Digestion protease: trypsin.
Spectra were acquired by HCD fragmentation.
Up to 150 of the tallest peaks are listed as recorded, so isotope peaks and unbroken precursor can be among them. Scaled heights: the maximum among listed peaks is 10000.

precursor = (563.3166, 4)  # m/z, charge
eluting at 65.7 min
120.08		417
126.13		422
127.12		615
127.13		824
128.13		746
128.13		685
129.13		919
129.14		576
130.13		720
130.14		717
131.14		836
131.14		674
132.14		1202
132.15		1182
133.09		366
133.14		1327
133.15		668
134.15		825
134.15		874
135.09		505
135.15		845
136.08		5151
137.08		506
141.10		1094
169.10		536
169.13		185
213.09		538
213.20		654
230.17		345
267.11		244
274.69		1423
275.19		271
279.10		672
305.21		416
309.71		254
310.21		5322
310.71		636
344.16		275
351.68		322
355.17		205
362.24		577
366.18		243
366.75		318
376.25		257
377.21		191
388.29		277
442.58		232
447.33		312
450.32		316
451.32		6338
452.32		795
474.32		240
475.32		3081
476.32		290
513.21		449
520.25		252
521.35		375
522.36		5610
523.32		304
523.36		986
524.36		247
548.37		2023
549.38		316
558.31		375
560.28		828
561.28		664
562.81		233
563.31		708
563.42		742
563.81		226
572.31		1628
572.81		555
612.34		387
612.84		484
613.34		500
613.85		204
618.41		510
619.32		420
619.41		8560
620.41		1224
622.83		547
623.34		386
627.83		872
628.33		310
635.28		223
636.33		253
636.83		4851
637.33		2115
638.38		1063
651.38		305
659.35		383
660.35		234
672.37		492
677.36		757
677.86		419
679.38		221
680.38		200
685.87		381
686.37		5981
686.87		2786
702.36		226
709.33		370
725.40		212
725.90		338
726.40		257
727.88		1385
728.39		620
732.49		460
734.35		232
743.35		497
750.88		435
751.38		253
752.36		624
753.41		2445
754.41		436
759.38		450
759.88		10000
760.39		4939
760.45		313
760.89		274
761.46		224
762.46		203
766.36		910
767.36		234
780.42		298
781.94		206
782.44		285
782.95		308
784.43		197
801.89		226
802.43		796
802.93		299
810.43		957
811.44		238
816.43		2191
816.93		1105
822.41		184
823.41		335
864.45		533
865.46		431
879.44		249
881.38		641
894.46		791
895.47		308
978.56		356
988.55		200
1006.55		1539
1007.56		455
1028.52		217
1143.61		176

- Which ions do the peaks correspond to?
  y1 +K(tmtpro) (451.32), y2 +A (522.36), y3 +P (619.41), y3 2+ (310.21), y4 +L (732.49), y4 2+ (366.75), b1 +(tmtpro)-G (362.24), b2 +L (475.32), b3 +Y (638.38), b4 +D (753.41), b5 +G (810.43), b7 +PV (1006.55), b8 +H (1143.61), b8 2+ (572.31), b9 2+ +E (636.83), b10 2+ +V (686.37), b11 2+ +M(ox) (759.88), b12 2+ +L (816.43), b7-H2O (988.55), b9-H2O 2+ (627.83), b10-H2O 2+ (677.36), b11-H2O 2+ (750.88), a2 (447.33), a5 (782.44), a7 (978.56), internal PA-CO (141.10), internal PA (169.10), internal HE (267.11), internal YD (279.10), internal VHE (366.18), internal HEVM(ox) (513.21), internal PVHEVM(ox) (709.33), Y immonium (136.08), whole tag (305.21), tag reporter (126.13), tag reporter (127.12), tag reporter (127.13), tag reporter (128.13), tag reporter (128.13), tag reporter (129.13), tag reporter (129.14), tag reporter (130.13), tag reporter (130.14), tag reporter (131.14), tag reporter (131.14), tag reporter (132.14), tag reporter (132.15), tag reporter (133.14), tag reporter (133.15), tag reporter (134.15), tag reporter (134.15), tag reporter (135.15), Y immonium iso1 (137.08), y3 2+ iso1 (310.71), y1 iso1 (452.32), b2 iso1 (476.32), y2 iso1 (523.36), y2 iso2 (524.36), b8 2+ iso1 (572.81), y3 iso1 (620.41), b9-H2O 2+ iso1 (628.33), b9 2+ iso1 (637.33), b10-H2O 2+ iso1 (677.86), b10 2+ iso1 (686.87), b11-H2O 2+ iso1 (751.38), b4 iso1 (754.41), b11 2+ iso1 (760.39), b11 2+ iso2 (760.89), b5 iso1 (811.44), b12 2+ iso1 (816.93), b7 iso1 (1007.56)

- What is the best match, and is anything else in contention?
  (tmtpro)-GLYDGPVHEVM(ox)LPAK(tmtpro)
Assignment confidence: 0.99
Other possibilities: n/a

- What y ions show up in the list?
  y1, y2, y3 and y4.

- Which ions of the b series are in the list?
  b1, b2, b3, b4, b5, b7, b8, b9, b10, b11 and b12.

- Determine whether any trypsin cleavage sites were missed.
  Zero.